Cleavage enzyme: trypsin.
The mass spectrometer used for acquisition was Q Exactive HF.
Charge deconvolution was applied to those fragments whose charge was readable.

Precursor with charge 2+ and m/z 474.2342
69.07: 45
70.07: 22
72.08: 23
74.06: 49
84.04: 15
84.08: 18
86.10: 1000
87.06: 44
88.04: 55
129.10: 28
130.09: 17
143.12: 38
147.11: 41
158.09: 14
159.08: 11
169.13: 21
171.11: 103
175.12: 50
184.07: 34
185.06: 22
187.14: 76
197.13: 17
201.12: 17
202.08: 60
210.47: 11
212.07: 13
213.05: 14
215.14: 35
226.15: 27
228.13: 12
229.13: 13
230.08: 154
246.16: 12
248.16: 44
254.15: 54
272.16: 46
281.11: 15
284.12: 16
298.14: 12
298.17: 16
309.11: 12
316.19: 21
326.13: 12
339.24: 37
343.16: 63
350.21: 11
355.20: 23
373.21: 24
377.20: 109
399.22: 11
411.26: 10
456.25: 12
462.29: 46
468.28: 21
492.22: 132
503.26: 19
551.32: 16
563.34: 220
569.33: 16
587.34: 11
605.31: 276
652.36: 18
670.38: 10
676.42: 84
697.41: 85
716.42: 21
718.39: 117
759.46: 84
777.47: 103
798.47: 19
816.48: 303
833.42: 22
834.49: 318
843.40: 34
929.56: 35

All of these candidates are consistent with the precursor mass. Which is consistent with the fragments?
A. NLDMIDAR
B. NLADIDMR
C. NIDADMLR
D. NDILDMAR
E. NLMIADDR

D. Ion types: b and y; matched: 6 for A, 3 for B, 5 for C, 10 for D and 3 for E.

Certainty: 99%
Peak identities:
86.10: Imm-L/I
87.06: a1
88.04: Imm-D
158.09: y1-NH3
175.12: y1
202.08: a2
212.07: b2-H2O
213.05: b2-NH3
229.13: y2-NH3
230.08: b2
246.16: y2
326.13: b3-NH3
343.16: b3
377.20: y3
456.25: b4
492.22: y4
605.31: y5
718.39: y6
833.42: y7